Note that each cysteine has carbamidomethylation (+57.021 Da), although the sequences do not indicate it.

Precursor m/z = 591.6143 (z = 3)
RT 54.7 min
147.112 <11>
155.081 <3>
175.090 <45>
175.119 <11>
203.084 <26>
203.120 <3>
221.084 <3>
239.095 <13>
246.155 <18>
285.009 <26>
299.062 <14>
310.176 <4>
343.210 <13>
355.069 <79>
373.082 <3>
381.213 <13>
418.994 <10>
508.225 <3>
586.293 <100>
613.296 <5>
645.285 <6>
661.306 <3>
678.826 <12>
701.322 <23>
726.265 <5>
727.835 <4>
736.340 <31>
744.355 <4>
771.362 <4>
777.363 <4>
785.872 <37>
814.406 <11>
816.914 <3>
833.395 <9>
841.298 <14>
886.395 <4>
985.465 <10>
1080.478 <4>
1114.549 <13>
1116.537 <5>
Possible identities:
1. AMVDNQGDKIDPNEAR [0.99]
Theoretical neutral mass: 1771.8159 Da
Matched intensity: 56%
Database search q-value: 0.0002
Organism: Bdellovibrio bacteriovorus
Neutral mass: 1771.821 Da
Ions assigned: {"a_2": 175.090, "y_1": 175.119, "b_2": 203.084, "y_2": 246.155, "y_5": 586.293, "y_11-NH3++": 613.296, "y_12++": 678.826, "y_6": 701.322, "y_13-NH3++": 727.835, "y_13++": 736.340, "y_14-NH3++": 777.363, "y_14++": 785.872, "y_7": 814.406, "y_10": 1114.549}

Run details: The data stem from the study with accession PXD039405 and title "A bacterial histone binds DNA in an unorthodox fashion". Recorded for this sample: organism: Bdellovibrio bacteriovorus; material: cells; extract: whole cell extract; method: Q Exactive, HCD, 120 min gradient. Proteins were proteolysed with trypsin. How were the ions fragmented? By HCD.